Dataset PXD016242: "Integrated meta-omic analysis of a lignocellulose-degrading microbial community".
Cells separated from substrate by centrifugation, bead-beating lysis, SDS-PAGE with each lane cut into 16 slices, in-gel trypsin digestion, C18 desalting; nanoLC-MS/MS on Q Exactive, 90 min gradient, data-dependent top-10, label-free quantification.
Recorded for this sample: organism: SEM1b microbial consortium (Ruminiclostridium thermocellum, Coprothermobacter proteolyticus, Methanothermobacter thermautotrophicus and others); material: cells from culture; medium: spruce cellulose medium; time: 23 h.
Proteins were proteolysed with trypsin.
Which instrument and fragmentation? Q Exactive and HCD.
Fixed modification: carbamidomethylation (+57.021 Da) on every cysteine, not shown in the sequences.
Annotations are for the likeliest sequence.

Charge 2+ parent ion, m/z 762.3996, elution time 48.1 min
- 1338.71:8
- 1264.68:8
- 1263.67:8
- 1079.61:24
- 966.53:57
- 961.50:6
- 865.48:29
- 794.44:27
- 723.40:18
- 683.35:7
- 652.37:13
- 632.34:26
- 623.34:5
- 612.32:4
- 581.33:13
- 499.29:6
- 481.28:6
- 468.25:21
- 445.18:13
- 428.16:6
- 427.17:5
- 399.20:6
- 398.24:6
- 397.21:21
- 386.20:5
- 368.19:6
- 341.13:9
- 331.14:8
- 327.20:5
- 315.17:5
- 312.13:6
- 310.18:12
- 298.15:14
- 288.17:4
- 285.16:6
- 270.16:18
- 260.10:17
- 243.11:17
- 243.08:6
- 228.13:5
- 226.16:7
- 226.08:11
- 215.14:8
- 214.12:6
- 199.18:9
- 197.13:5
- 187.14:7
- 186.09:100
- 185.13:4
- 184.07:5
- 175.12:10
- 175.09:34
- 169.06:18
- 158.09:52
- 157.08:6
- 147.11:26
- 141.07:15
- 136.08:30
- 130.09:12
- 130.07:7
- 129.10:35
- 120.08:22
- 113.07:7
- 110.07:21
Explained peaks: 186.09 -> b2 | 966.53 -> y10 | 158.09 -> a2 | 129.10 -> y1-H2O | 136.08 -> imm. Y | 865.48 -> y9 | 794.44 -> y8 | 632.34 -> y12-H2O 2+ | 147.11 -> y1 | 1079.61 -> y11 | 468.25 -> y4 | 397.21 -> y3 | 723.40 -> y7 | 169.06 -> b2-NH3 | 243.11 -> b3 | 260.10 -> int. GW[+15.9949] | 652.37 -> y6 | 445.18 -> b4 | 581.33 -> y5 | 130.09 -> y1-NH3 | 310.18 -> y2 | 226.08 -> b3-NH3 | 215.14 -> int. LT | 1338.71 -> y13 | 331.14 -> int. AGW[+15.9949] | 1264.68 -> y12-H2O 13C | 1263.67 -> y12-H2O | 187.14 -> int. LT-CO | 214.12 -> int. AAA | 285.16 -> int. AAAA | 428.16 -> b4-NH3 | 197.13 -> int. LT-H2O | 427.17 -> b4-H2O | 327.20 -> int. AAAL | 315.17 -> int. TAAA | 185.13 -> int. AL
Best match: NAGW[+15.9949]LTAAAALASYK
Assignment confidence: probable, 90%
PTMs: oxidation on W4 | Backbone bonds with an ion: 13 of 14 | Source protein: Pyrophosphate--fructose 6-phosphate 1-phosphotransferase (pfp, A3DCA6) | Position in protein: 192-206 | Species: Acetivibrio thermocellus | Observed mass: 1522.785 Da | Residues whose order the peaks leave open: N1-A2